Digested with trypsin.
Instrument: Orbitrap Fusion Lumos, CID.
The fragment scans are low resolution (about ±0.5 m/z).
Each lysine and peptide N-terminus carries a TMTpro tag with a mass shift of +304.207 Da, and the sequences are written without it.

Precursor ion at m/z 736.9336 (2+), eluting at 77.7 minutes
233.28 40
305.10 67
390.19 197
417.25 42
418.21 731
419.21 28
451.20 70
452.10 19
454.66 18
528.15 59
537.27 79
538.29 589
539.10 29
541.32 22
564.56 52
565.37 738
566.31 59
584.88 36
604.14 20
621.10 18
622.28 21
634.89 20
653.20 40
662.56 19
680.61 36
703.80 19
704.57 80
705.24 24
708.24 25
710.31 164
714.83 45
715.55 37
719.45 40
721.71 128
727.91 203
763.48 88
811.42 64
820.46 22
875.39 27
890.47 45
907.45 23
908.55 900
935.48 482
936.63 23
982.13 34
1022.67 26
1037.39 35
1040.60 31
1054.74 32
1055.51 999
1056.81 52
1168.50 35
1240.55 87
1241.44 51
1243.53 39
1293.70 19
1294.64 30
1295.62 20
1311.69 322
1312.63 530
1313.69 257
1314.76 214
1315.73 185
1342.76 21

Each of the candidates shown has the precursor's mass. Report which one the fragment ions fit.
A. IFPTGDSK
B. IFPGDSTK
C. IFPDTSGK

Candidate A: IFPTGDSK.

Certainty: confident, 99%
Annotation:
a1 390.19
b1 418.21
b1 13C 419.21
y1 451.20
y1 13C 452.10
y7++ 528.15
a2 537.27
y2 538.29
y2 13C 539.10
b2 565.37
b2 13C 566.31
y3 653.20
y4 710.31
prec-H2O++ 727.91
b4 763.48
y5 811.42
b5 820.46
y6-H2O 890.47
a6 907.45
y6 908.55
b6 935.48
b6 13C 936.63
y7 1055.51